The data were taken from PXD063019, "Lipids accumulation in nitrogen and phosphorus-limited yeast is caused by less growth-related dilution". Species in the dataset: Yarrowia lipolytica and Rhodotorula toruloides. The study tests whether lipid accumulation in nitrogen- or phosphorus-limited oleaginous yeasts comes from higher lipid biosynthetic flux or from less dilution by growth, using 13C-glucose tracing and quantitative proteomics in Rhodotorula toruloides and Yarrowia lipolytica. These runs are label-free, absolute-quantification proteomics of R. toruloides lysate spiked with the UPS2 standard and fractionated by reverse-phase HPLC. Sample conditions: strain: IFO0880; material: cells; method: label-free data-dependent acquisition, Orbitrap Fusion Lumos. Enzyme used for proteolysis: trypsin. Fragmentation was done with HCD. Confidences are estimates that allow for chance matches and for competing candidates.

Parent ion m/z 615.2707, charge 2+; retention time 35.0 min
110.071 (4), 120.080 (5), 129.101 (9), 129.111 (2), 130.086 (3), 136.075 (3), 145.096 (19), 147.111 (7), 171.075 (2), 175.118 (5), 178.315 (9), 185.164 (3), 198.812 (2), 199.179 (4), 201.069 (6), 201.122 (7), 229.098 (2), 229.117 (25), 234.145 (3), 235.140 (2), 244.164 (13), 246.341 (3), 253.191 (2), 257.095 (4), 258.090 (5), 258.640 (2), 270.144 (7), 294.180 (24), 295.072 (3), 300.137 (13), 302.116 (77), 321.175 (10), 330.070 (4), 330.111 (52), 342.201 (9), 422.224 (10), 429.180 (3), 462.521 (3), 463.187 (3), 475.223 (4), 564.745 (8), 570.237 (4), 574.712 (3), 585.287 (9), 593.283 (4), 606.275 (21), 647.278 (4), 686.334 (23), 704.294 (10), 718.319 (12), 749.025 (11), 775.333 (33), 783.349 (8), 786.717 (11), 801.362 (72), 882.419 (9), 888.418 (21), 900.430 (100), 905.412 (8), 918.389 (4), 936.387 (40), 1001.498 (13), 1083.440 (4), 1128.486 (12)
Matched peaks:
m/z 147.111: y1 +K
m/z 234.145: y2 +S
m/z 321.175: y3 +S
m/z 422.224: y4 +T
m/z 585.287: y5 +Y
m/z 686.334: y6 +T
m/z 801.362: y7 +D
m/z 900.430: y8 +V
m/z 1128.486: y9 +C[Nethylmaleimide]
m/z 564.745: y9^2
m/z 330.111: b2 +TC[Nethylmaleimide]
m/z 429.180: b3 +V
m/z 129.101: y1-H2O
m/z 130.086: y1-NH3
m/z 783.349: y7-H2O
m/z 882.419: y8-H2O
m/z 302.116: a2
m/z 136.075: Y immonium
Best candidate: TC[Nethylmaleimide]VDTYTSSK
Estimated confidence: 0.99
Modified residues: N-ethylmaleimide on C2
Molecular formula: C51H80N12O21S
Order taken from the database: none